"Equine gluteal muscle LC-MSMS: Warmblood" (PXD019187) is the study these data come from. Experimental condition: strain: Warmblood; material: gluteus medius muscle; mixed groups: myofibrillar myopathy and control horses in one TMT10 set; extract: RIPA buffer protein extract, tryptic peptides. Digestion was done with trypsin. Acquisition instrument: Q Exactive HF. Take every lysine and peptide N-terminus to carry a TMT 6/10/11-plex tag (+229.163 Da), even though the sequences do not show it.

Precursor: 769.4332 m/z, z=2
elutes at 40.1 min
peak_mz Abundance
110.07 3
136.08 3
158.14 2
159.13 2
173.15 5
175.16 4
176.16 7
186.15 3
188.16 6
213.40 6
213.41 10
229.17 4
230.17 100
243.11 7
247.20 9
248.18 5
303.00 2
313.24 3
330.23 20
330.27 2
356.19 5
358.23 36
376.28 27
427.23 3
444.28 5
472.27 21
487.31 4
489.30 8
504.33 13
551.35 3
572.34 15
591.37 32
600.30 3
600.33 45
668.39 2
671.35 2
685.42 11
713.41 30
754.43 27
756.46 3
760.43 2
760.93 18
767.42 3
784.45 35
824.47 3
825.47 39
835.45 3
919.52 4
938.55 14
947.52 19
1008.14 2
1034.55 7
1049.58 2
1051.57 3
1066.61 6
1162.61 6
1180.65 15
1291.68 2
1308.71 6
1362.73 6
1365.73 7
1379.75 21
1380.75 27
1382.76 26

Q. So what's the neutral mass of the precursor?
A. Take the m/z, subtract 1.00728, multiply what remains by 2, and you get 1536.852 Da.

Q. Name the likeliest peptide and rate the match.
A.
1) QNQIAYSQK, probability 99%

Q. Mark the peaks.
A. tag ion at 230.17, b(3) at 600.33, y(5) at 825.47, b(1) at 358.23, b(5) at 784.45, y(3) at 591.37, b(4) at 713.41, y(4) at 754.43, y(1) at 376.28, b(2) at 472.27, a(1) at 330.23, b(6) at 947.52, prec-NH3^2 at 760.93, a(3) at 572.34, y(8) at 1180.65, y(6) at 938.55, y(2) at 504.33, a(4) at 685.42, b(7) at 1034.55, int. NQ at 243.11, y(7) at 1066.61, b(8) at 1162.61, a(2) at 444.28, int. NQI at 356.19, a(6) at 919.52, y(2)-NH3 at 487.31, b(5)-NH3 at 767.42, a(5) at 756.46, imm(Y) at 136.08, int. NQIA at 427.23, prec-H2O^2 at 760.43, y(7)-NH3 at 1049.58

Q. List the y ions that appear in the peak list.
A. y1, y2, y3, y4, y5, y6, y7 and y8.

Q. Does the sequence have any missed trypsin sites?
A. None were missed.

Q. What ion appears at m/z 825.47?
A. m/z 825.47 corresponds to y(5), i.e. the last 5 residues (AYSQK), charge 1+.

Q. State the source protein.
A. Nebulin (NEB, F6U1P4), residues 2258 to 2266.